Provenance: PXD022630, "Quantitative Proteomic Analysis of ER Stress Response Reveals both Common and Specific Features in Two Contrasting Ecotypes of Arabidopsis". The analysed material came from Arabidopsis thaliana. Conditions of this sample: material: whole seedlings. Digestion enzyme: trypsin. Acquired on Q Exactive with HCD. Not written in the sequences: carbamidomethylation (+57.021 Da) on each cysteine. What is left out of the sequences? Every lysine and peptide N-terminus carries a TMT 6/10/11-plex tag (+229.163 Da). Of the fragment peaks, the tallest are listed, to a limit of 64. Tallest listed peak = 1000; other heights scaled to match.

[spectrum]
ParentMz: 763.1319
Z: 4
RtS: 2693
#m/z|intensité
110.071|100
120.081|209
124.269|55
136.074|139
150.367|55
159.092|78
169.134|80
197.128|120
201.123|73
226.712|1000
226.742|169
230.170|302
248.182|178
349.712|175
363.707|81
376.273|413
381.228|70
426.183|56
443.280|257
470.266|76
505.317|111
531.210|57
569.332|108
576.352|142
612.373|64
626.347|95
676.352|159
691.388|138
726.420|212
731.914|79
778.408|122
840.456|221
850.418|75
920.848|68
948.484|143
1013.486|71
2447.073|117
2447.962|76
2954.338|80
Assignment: VNPWNVEATGEALNEALSM[+15.9949]SDAEK
Certainty: probable
PTMs: oxidation on M19; Elemental formula: C125[13C]8H211N31[15N]2O46S; Calculated mass: 3048.5116 Da; Precursor mass error: -4.3 ppm; Explained intensity: 37%; Bond coverage: 8 of 23
Annotated peaks: 376.273: y1, 505.317: y2, 576.352: y3, 691.388: y4, 778.408: y5, 443.280: b2, 726.420: b4, 840.456: b5, 948.484: y7-CH4SO, 159.092: imm(W), 230.170: intact tag